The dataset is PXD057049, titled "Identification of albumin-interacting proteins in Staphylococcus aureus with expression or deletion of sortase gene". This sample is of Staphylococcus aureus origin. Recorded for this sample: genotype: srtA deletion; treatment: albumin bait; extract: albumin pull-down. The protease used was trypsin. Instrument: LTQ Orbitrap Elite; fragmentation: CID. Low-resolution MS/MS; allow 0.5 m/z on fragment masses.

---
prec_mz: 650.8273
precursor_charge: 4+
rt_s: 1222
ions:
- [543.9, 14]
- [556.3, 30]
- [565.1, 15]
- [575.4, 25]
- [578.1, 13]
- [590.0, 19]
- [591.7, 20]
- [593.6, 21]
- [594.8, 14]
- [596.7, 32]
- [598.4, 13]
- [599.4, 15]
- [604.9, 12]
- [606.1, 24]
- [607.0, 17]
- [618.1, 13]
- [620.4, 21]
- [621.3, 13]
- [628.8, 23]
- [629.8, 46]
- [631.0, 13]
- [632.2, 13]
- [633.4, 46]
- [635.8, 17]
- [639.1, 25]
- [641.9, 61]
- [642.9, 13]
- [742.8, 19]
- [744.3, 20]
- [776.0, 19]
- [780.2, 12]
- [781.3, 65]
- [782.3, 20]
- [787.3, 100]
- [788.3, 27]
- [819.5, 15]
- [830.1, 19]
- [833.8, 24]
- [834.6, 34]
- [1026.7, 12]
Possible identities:
#1 LKEC(+57.02)C(+57.02)DKPLLEKSHC(+71.04)IAEVEK - tentative
Precursor neutral mass: 2599.280 Da
What each peak is: {"y9^2+": 543.9, "y14^3+": 556.3, "y5": 575.4, "b10^2+": 629.8, "y19^3+": 787.3}